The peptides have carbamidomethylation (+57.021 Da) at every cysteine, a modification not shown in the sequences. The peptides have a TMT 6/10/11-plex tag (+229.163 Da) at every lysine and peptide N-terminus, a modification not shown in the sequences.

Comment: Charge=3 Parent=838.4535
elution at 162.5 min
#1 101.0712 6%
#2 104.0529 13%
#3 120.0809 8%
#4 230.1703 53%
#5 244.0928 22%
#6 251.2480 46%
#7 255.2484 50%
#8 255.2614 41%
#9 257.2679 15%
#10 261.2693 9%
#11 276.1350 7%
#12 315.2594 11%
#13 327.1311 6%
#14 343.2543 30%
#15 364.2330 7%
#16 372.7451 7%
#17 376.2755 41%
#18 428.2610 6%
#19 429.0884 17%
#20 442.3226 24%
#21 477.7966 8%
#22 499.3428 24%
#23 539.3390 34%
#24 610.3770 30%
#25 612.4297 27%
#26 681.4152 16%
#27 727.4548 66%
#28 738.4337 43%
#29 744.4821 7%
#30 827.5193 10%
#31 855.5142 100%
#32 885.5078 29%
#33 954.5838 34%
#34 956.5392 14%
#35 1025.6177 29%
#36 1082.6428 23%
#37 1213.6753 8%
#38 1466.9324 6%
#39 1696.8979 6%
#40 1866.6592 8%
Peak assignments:
| m/z | ion |
|---|---|
| 376.2755 | y1+ +K |
| 539.3390 | y2+ +Y |
| 610.3770 | y3+ +A |
| 681.4152 | y4+ +A |
| 738.4337 | y5+ +G |
| 885.5078 | y6+ +F |
| 956.5392 | y7+ +A |
| 343.2543 | b1+ +I |
| 442.3226 | b2+ +V |
| 499.3428 | b3+ +G |
| 612.4297 | b4+ +L |
| 727.4548 | b5+ +D |
| 855.5142 | b6+ +Q |
| 954.5838 | b7+ +V |
| 1025.6177 | b8+ +A |
| 1082.6428 | b9+ +G |
| 1213.6753 | b10+ +M |
| 315.2594 | a1+ |
| 827.5193 | a6+ |
| 244.0928 | int DQ |
| 276.1350 | int AFG |
| 101.0712 | immonium Q |
| 104.0529 | immonium M |
| 120.0809 | immonium F |
| 230.1703 | tag ion |
Likeliest peptide: IVGLDQVAGMNETAFGAAYK, 0.99
Chemical formula: C107[13C]8H183N25[15N]2O33S
Precursor error: -0.6 ppm
Share of listed intensity explained: 75%
Backbone bonds with an ion: 17 of 19
Source protein: Myosin heavy chain 10 (A0A3Q2E8X8)
Residues: 625-644
Order not fixed by the main ion series: N11-T13

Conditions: Organism(s): Cyprinodon variegatus. Experimental condition: run type: fraction series; material: liver; sex: male; TMT mix: 5 ethinyl estradiol 100 ng/L pools and 5 solvent control (DMSO) pools; time: 7 days exposure. Peptides were generated by digestion with trypsin. The instrument used was LTQ Orbitrap Elite.